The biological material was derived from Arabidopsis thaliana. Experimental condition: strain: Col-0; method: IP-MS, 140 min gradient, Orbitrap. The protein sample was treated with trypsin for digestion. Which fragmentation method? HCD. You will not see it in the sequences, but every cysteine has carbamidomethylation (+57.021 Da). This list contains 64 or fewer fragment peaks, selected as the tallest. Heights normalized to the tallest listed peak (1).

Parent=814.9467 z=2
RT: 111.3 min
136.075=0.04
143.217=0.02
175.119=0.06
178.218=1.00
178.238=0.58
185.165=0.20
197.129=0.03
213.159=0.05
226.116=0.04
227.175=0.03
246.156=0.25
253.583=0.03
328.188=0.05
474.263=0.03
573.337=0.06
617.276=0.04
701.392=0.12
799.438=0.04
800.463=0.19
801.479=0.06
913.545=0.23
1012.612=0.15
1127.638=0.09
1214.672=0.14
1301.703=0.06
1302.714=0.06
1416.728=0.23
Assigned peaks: y_1 +R at 175.119; y_2 +A at 246.156; y_4 +ID at 474.263; y_5 +V at 573.337; y_6 +Q at 701.392; y_7 +V at 800.463; y_8 +I at 913.545; y_9 +V at 1012.612; y_10 +D at 1127.638; y_11 +S at 1214.672; y_12 +S at 1301.703; y_13 +D at 1416.728; b_2 +VI at 213.159; b_3 +D at 328.188; b_6 +SSD at 617.276; a_2 at 185.165; y_12 isotope at 1302.714
Best candidate: VIDSSDVIVQVIDAR
How sure: 0.99
PTMs: none
Elemental formula: C70H121N19O25
Mass error: +0.5 ppm
Backbone bonds with an ion: 12 of 14
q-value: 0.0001
Residues the ladder does not order: V1-I2, I12-D13